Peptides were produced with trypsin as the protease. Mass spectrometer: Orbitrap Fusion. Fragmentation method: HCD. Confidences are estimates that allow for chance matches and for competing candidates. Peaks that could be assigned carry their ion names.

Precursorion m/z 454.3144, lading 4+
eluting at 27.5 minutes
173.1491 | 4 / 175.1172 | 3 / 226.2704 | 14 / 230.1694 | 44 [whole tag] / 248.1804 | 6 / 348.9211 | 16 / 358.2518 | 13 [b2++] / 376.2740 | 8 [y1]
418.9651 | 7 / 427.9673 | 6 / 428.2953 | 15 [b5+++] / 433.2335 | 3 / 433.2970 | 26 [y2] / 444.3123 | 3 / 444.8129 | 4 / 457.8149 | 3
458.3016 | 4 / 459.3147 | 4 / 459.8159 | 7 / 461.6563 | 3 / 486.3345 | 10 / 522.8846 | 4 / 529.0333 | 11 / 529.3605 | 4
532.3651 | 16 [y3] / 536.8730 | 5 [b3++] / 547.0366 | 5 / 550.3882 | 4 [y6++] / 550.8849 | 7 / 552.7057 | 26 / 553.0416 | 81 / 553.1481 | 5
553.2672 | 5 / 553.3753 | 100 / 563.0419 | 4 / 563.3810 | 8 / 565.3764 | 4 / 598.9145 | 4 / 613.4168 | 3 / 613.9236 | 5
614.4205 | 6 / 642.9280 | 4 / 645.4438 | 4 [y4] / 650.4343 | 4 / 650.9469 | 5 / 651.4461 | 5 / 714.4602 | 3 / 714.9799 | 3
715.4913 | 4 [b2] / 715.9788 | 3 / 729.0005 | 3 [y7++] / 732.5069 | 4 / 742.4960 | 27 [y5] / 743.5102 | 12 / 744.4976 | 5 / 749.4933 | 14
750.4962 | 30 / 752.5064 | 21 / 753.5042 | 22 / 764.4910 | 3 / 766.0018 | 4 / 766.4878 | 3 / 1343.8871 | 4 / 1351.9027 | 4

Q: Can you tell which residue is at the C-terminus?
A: K, lysine.

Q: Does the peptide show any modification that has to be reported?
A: Yes. On the peptide: a TMT 6/10/11-plex tag on the N-terminus, a TMT 6/10/11-plex tag on K2, a TMT 6/10/11-plex tag on K3 and a TMT 6/10/11-plex tag on K8.

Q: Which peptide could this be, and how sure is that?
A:
1. (tmt)-QK(tmt)K(tmt)PLVGK(tmt) (very strong)

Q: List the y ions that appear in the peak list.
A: y1, y2, y3, y4, y5, y6 and y7.

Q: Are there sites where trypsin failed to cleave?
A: The count is 1, after K2.

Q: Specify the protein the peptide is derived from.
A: Large ribosomal subunit protein uL4 (RPL4, P36578), residues 392 to 399.